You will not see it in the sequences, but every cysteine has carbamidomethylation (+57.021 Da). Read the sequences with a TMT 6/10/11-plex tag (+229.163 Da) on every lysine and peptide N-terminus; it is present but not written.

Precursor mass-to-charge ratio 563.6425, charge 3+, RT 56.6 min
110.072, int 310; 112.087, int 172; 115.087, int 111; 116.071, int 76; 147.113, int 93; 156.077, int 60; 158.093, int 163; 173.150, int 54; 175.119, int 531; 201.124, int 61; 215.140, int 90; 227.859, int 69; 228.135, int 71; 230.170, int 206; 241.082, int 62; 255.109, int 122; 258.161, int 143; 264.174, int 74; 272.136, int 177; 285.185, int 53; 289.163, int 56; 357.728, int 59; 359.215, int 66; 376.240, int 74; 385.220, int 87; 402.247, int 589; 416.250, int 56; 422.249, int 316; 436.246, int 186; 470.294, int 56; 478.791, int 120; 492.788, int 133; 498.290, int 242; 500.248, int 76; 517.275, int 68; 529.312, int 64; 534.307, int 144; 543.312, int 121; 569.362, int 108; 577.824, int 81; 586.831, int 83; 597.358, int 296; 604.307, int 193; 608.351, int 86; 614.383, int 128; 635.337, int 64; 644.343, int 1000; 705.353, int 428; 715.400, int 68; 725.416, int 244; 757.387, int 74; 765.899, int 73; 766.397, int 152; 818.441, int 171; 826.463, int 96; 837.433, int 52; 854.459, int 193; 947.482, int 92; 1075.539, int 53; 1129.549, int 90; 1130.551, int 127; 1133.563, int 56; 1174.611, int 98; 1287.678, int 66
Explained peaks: 175.119 y1; 289.163 y2; 402.247 y3; 517.275 y4; 604.307 y5; 705.353 y6; 818.441 y7; 947.482 y8; 1075.539 y9; 1174.611 y10; 359.215 b1; 258.161 b2^2; 614.383 b3; 436.246 b5^2; 492.788 b6^2; 543.312 b7^2; 586.831 b8^2; 1287.678 b9; 644.343 b9^2; 158.093 y1-NH3; 272.136 y2-NH3; 385.220 y3-NH3; 500.248 y4-NH3; 498.290 b2-NH3; 597.358 b3-NH3; 725.416 b4-NH3; 854.459 b5-NH3; 534.307 b7-H2O^2; 577.824 b8-H2O^2; 635.337 b9-H2O^2; 215.140 internal LT; 228.135 internal VQ; 112.087 immonium R-NH3; 230.170 intact tag
ID: ERVQELTSDLNR [99%]
Modified residues: only the fixed ones
Calculated mass: 1687.9056 Da
Error: +0.0 ppm
Matched intensity: 69%
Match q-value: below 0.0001
Protein: Endoplasmic reticulum transmembrane protein (Dmel\CG13887, Q9W0M4)
Organism: Drosophila melanogaster
Neutral mass: 1687.906 Da
Residues the ladder does not order: none

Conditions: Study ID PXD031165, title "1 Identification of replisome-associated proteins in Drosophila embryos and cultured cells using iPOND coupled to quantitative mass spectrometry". Sampled organism(s): Drosophila melanogaster. Experimental condition: extract: iPOND streptavidin pull-down of EdU-labelled nascent chromatin; multiplexed conditions: EdU pulse and thymidine chase replicates. Enzymatic digestion was performed using trypsin. Fragmentation mode: HCD.